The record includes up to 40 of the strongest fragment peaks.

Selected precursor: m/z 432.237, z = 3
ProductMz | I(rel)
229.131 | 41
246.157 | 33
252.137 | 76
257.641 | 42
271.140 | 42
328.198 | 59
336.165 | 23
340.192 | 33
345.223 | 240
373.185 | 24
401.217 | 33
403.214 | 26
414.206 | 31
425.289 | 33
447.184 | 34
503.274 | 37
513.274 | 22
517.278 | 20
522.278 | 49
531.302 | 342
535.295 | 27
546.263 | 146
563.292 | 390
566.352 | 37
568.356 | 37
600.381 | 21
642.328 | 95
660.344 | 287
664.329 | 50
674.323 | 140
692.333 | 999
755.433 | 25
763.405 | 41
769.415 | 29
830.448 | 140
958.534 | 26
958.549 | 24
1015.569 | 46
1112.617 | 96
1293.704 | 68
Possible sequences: {"(-17.03)-QAPGKGLEWVAR": "90%"}
Modified residues: cyclisation to pyroglutamate on the N-terminus
Elemental formula: C59H91N17O16
Matched intensity: 38%
Cleavages seen: 8 of 11
Peak assignments:
- y4, 531.302
- y5, 660.344
- y3, 345.223
- y7, 830.448
- y10, 1112.617
- y5-H2O, 642.328
- a3, 252.137
- y3-NH3, 328.198
- y9, 1015.569
- y4-NH3²⁺, 257.641
- y2-NH3, 229.131
- y2, 246.157
- y8, 958.549

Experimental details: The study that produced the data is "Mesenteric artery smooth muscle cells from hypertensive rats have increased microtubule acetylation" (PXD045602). Sample source (organism): Rattus norvegicus. Sample conditions: material: mesenteric artery; extract: anti-acetylated tubulin immunoprecipitation, trypsin and Glu-C digest. Proteolytic enzyme: trypsin. Measured on timsTOF Pro. Where isotope peaks gave a fragment's charge, it was converted to its singly charged m/z.